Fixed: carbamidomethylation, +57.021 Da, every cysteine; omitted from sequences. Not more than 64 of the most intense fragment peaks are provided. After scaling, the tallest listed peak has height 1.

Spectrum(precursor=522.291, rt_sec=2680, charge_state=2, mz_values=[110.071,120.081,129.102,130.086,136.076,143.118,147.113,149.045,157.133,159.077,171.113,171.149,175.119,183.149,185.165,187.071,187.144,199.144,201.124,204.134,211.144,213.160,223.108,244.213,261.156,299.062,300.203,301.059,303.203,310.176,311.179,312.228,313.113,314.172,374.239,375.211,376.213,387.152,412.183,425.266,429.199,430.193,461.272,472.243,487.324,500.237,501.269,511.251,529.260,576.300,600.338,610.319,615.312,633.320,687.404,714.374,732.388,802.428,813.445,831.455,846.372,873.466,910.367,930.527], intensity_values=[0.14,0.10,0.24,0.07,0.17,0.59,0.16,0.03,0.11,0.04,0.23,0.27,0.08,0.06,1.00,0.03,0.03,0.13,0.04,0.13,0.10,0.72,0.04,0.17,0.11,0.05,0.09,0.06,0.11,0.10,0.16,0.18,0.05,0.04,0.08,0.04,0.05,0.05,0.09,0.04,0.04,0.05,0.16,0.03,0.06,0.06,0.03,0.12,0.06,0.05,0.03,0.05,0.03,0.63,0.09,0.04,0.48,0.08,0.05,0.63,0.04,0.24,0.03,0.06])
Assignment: AVADAELLNK
Chance of being right: 99%
Modified residues: none | Intensity explained: 22% | Cleavages seen: 7 of 9 | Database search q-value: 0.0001 | Protein match: Myosin heavy chain (EHI_110180, C4LU72) | Precursor neutral mass: 1042.567 Da
Peak annotations: 147.113 = y1, 261.156 = y2, 374.239 = y3, 487.324 = y4, 687.404 = y6, 802.428 = y7, 873.466 = y8, 171.113 = b2, 129.102 = y1-H2O, 130.086 = y1-NH3, 143.118 = a2

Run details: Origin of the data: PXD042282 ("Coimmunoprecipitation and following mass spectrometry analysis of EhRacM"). The specimen is from Entamoeba histolytica HM-1:IMSS. The sample: strain: HM-1:IMSS; material: trophozoites; genotype: HA-EhRacM overexpression; treatment: DSP crosslinking; medium: BIS medium; extract: anti-HA co-immunoprecipitation eluate. Proteins were digested with trypsin. Measured on Orbitrap Fusion Lumos.